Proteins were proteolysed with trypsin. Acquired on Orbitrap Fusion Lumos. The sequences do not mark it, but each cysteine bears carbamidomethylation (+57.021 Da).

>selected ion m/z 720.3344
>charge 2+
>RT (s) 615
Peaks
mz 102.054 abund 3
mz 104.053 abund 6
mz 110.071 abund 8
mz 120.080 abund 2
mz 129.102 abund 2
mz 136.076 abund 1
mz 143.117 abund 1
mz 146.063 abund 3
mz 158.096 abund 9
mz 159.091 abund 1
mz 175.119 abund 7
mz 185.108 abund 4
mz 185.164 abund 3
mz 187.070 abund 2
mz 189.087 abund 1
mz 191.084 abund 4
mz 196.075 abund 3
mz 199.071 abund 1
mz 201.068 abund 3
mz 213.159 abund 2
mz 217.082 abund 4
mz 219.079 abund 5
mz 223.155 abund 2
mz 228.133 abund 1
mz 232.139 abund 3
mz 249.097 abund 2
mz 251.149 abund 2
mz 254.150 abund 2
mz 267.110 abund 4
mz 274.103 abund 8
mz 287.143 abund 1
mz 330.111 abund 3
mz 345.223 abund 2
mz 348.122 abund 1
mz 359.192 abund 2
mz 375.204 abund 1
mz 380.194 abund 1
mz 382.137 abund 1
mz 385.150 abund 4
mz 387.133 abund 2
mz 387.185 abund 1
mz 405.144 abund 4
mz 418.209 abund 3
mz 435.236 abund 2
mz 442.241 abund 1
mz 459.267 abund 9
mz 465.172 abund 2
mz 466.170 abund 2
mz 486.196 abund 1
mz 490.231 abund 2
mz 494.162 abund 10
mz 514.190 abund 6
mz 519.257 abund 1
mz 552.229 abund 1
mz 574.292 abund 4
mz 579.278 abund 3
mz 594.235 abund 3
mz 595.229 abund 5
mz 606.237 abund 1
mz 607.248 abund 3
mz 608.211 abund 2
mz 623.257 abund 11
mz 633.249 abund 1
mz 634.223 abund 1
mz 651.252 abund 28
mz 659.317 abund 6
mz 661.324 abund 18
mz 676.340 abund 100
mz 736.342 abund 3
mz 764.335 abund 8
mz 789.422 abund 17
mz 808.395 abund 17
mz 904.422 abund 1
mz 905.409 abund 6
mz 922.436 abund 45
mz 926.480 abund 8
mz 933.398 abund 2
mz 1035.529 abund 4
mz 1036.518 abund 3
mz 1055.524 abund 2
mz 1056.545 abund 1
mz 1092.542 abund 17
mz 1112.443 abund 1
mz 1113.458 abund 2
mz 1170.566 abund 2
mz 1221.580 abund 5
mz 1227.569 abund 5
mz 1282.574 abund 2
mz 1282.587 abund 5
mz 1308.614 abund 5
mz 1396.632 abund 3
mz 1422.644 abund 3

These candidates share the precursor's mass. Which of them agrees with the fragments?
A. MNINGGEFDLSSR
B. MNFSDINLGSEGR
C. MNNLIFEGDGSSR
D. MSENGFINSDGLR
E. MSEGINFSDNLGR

Option: E; peptide: MSEGINFSDNLGR. The b and y ions that match come to 2 for A, 4 for B, 2 for C, 8 for D and 15 for E.

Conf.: 99%
Matched peaks: y(8) 922.436, y(6) 661.324, y(10) 1092.542, y(7) 808.395, y(4) 459.267, SEG internal 274.103, y(1) 175.119, y(8)-NH3 905.409, imm M 104.053, y(11) 1221.580, b(2) 219.079, y(12) 1308.614, a(2) 191.084, y(5) 574.292, b(4) 405.144, y(9) 1035.529, b(3)-H2O 330.111, y(2) 232.139, b(2)-H2O 201.068, imm E 102.054, imm F 120.080, b(4)-H2O 387.133, y(3) 345.223, SEGI internal 387.185, b(3) 348.122, INF internal 375.204, y(8)-H2O 904.422, y(4)-NH3 442.241